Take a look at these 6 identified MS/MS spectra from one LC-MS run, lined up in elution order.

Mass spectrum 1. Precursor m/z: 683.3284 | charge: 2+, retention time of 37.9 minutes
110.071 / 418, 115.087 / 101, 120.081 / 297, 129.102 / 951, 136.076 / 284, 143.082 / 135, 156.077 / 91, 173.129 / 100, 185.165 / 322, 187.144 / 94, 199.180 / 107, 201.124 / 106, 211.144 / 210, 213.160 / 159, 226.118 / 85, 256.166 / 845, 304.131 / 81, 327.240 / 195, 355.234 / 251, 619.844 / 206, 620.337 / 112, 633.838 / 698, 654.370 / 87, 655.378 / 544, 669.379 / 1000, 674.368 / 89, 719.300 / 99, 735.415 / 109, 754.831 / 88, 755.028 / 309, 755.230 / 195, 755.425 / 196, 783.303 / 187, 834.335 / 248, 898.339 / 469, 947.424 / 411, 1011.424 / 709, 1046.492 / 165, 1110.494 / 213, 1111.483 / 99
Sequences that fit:
#1 AALVIDNGSGM(ox)CKA (very likely)
Molecular formula: C55H96N16O20S2
Annotated peaks:
256.17: b3
1011.42: y10
898.34: y9
947.42: y10-CH4SO
355.23: b4
1110.49: y11
327.24: a4
1046.49: y11-CH4SO
143.08: b2
201.12: y2-NH3
115.09: a2
304.13: y3-NH3

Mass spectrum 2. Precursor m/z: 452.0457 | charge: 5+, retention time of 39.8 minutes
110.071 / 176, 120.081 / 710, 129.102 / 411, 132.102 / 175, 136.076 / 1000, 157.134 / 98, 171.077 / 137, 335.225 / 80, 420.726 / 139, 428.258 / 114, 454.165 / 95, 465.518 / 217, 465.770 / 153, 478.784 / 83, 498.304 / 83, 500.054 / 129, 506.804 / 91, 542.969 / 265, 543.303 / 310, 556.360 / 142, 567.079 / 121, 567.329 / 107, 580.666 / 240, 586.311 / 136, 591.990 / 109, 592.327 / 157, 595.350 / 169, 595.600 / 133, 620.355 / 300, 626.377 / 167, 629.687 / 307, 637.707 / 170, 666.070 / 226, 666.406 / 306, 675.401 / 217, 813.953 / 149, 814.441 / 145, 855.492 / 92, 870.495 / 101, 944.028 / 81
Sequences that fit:
#1 AIRSKIADGSVKREDIFYTS (very likely)
Molecular formula: C99H162N28O32
Annotated peaks:
136.08: immonium Y
120.08: immonium F
543.30: b15+++ 13C
629.69: b17+++
542.97: b15+++
580.67: b16+++
813.95: b15++
556.36: b5
428.26: b4
870.50: b16++
157.13: a2
944.03: b17++
335.23: b6++

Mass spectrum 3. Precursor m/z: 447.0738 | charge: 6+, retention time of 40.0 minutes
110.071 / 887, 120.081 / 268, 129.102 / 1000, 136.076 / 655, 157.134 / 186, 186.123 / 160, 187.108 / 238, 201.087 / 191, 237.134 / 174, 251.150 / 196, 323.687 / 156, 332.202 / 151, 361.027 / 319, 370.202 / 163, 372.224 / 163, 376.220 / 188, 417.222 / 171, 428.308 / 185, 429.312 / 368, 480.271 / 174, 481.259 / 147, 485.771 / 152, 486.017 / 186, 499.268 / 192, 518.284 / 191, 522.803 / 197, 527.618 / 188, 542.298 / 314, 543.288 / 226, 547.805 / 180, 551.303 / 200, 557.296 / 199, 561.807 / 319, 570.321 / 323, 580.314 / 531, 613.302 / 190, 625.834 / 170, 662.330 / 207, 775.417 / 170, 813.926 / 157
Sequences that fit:
#1 KKDVHMPKHPELADKNVPNLHVM (very likely)
Molecular formula: C118H193N35O32S2
Annotated peaks:
129.10: b2++
110.07: immonium H
542.30: b9-H2O++
551.30: b9++
499.27: y4
372.22: b3
370.20: b6++
813.93: b14++
481.26: y4-H2O

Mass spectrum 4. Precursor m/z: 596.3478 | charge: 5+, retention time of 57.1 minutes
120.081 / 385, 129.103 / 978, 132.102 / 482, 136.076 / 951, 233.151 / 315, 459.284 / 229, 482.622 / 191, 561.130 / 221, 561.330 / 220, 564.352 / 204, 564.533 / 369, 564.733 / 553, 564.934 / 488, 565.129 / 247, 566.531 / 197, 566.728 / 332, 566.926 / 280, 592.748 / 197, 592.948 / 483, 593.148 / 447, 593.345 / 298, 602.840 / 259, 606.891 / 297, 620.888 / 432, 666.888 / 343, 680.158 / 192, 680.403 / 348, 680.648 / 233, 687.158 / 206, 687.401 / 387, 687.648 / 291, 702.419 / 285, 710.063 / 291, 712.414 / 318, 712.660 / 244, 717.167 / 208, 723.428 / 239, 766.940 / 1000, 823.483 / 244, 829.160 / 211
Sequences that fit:
#1 AQRLKFRLNLYELKEGRQIKPYTL (very likely)
Molecular formula: C137H225N39O35
Annotated peaks:
766.94: b12++
136.08: immonium Y
592.95: parent-NH3^5
132.10: y1
593.15: parent-NH3^5 13C
620.89: b10++
120.08: immonium F
666.89: y11++
233.15: y2
593.35: parent-NH3^5 13C2
702.42: b11++
602.84: y10++
823.48: b13++
723.43: y12++
829.16: b20+++
592.75: parent-H2O^5
482.62: y12+++

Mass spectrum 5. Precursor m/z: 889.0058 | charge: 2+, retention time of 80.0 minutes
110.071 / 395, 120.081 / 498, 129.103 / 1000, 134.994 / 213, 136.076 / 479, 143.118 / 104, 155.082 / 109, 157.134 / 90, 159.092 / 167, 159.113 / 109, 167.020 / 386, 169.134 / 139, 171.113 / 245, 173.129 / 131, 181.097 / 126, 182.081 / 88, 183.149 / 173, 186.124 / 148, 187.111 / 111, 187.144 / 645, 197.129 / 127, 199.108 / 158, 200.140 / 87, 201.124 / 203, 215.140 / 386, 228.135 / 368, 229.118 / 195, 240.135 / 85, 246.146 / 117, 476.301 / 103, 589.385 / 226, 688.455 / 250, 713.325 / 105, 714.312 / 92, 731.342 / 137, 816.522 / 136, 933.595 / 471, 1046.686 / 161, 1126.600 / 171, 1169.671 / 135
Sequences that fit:
#1 TLADCNLLPKLHIVQV (very likely)
Molecular formula: C80H137N21O22S
Annotated peaks:
187.14: a2
933.60: y8
110.07: immonium H
215.14: b2
228.14: y2-H2O
688.46: int(PKLHIV)
589.39: int(PKLHI)
229.12: y2-NH3
1046.69: y9
731.34: b7
197.13: b2-H2O
246.15: y2
713.33: b7-H2O
476.30: int(PKLH)
714.31: b7-NH3

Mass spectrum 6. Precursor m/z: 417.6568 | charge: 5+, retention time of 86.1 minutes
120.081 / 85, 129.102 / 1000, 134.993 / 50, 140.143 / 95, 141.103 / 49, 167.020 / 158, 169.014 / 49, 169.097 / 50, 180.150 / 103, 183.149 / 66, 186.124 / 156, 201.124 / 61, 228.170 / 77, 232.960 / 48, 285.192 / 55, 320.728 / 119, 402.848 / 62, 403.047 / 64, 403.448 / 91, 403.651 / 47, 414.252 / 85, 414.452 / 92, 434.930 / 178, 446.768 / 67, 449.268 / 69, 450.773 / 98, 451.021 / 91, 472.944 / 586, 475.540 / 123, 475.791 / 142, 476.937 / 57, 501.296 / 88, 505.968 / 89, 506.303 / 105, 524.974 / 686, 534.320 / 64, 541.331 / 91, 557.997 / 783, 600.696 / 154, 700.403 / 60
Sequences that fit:
#1 GKVKVGVNGFGRIGRLVTRA (very likely)
Molecular formula: C92H162N32O23
Annotated peaks:
558.00: y16+++
524.97: y15+++
472.94: y13+++
434.93: y12+++
186.12: b2
600.70: y17+++
506.30: y14+++ 13C
414.45: parent-NH3^5 13C
541.33: y10-NH3++
505.97: y14+++
414.25: parent-NH3^5
120.08: immonium F
228.17: int(KV)
201.12: int(VT)
700.40: y13-NH3++
285.19: b3
169.10: b2-NH3

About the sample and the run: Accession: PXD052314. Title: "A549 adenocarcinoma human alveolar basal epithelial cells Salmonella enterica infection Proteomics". Organisms in this study: Escherichia coli and Homo sapiens. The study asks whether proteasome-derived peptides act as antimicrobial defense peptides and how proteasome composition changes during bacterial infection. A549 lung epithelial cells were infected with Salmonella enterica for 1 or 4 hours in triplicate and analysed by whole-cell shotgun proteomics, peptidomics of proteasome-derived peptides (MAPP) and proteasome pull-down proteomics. Peptides analyzed as is, no protease digest. Precursors were fragmented using HCD; instrument: Orbitrap Exploris 480.